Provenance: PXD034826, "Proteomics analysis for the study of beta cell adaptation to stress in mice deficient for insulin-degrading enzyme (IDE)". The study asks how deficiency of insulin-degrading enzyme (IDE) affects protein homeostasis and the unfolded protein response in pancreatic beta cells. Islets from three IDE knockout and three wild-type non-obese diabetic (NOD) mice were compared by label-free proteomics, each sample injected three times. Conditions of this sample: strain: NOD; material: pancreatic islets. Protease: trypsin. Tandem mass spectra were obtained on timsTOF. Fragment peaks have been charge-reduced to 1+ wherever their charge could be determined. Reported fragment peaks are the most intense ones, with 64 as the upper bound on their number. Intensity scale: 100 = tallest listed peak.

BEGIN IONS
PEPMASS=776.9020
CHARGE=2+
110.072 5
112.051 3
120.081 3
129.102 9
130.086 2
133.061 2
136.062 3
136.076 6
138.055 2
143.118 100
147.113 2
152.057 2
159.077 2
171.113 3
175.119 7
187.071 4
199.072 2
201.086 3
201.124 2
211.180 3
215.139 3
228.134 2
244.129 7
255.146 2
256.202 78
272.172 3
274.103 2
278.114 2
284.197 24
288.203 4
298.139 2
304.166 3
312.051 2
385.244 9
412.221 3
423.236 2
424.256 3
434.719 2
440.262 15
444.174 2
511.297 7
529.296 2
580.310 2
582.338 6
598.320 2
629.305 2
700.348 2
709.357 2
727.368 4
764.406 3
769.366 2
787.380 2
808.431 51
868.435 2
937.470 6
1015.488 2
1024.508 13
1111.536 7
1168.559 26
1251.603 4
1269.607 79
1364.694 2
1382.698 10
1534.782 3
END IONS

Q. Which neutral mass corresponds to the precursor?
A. M = (m/z − 1.00728) × 2 = 1551.789 Da.

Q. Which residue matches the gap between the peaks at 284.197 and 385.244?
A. Gap 101.047: threonine (T), residue mass 101.048.

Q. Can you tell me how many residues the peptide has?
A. Its length is 15 residues.

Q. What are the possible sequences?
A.
1) [+57.0215]-ILTGSSEPEAAPAPR: 0.85
2) none of these: 0.15

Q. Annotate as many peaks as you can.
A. 175.119 [y1]; 272.172 [y2]; 440.262 [y4]; 511.297 [y5]; 582.338 [y6]; 808.431 [y8]; 937.470 [y9]; 1024.508 [y10]; 1111.536 [y11]; 1168.559 [y12]; 1269.607 [y13]; 1382.698 [y14]; 171.113 [b1]; 284.197 [b2]; 385.244 [b3]; 529.296 [b5]; 255.146 [y2-NH3]; 423.236 [y4-NH3]; 1251.603 [y13-H2O]; 424.256 [b4-H2O]; 598.320 [b6-H2O]; 727.368 [b7-H2O]; 143.118 [a1]; 256.202 [a2]; 159.077 [int. TG]; 201.086 [int. EA]; 215.139 [int. LT]; 298.139 [int. PEA]

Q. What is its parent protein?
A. ProSAAS (Pcsk1n, Q9QXV0), residues 200 to 214.

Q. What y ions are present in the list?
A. y1, y2, y4, y5, y6, y8, y9, y10, y11, y12, y13 and y14.